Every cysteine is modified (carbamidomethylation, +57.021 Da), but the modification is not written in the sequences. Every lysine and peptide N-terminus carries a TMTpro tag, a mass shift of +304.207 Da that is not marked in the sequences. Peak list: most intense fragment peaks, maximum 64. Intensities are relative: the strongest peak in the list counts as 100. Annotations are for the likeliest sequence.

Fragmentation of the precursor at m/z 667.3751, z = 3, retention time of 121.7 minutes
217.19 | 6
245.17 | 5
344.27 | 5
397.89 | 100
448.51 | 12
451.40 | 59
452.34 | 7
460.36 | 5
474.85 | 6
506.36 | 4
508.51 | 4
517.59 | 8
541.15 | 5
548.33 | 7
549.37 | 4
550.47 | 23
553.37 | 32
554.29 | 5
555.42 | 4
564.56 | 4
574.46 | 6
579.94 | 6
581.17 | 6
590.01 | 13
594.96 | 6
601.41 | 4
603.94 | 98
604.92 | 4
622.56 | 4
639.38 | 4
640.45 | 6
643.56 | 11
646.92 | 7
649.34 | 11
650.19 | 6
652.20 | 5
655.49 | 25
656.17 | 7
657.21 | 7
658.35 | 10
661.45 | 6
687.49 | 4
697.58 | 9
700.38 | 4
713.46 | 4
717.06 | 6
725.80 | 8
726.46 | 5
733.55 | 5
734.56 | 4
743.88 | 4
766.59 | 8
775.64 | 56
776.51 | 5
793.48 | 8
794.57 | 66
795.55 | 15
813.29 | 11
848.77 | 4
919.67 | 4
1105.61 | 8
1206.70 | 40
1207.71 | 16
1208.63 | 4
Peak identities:
397.89	y4++
448.51	y5++
451.40	y1+
452.34	y1+ iso1
550.47	y2+
553.37	b7++
603.94	b8++
643.56	b9-H2O++
697.58	y3+
725.80	b10++
733.55	b4+
766.59	b11-H2O++
775.64	b11++
794.57	y4+
795.55	y4+ iso1
919.67	b5+
1105.61	b7+
1206.70	b8+
1207.71	b8+ iso1
Likeliest peptide: ELADWDATPFVK - 99%
PTMs: only the fixed ones; Elemental formula: C81[13C]14H144N16[15N]4O26; Theoretical neutral mass: 1999.0912 Da; Precursor mass error: +6.1 ppm; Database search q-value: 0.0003; Protein: E3 SUMO-protein ligase KIAA1586 (KIAA1586, Q9HCI6); Protein positions: 742-753; Order not shown by the fragments: E1-D4, D6-A7

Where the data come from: Organism(s): Homo sapiens. Digestion enzyme: trypsin. The technique used to fragment the peptides was CID. Fragment masses are of low resolution, good to about 0.5 m/z.